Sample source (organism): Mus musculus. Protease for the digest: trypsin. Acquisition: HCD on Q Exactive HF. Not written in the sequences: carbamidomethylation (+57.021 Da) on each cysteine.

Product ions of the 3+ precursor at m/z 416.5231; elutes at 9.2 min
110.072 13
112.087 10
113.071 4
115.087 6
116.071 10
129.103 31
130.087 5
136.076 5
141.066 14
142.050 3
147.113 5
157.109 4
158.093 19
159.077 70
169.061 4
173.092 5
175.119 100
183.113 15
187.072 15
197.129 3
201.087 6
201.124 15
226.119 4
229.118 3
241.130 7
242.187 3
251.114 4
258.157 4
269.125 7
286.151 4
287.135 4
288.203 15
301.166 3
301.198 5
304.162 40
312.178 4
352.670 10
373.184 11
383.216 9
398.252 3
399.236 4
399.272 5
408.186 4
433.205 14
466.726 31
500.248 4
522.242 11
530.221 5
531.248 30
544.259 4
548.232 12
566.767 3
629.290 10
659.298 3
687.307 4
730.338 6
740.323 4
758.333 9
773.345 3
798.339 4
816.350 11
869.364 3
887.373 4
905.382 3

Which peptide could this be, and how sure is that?
DAEVERDEER
Probability: 0.99
Next best: none in contention

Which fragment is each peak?
y1: 175.119
y2: 304.162
y3: 433.205
y4: 548.232
y5++: 352.670
y7++: 466.726
y8++: 531.248
y9++: 566.767
b2: 187.072
y1-H2O: 157.109
y1-NH3: 158.093
y2-H2O: 286.151
y2-NH3: 287.135
y4-H2O: 530.221
y5-NH3: 687.307
y6-NH3: 816.350
y8-H2O++: 522.242
b2-H2O: 169.061
a2: 159.077
internal-AE-CO: 173.092
internal-AE: 201.087
internal-EV-CO: 201.124
internal-EV: 229.118
internal-VERD: 500.248
R-NH3 immonium: 112.087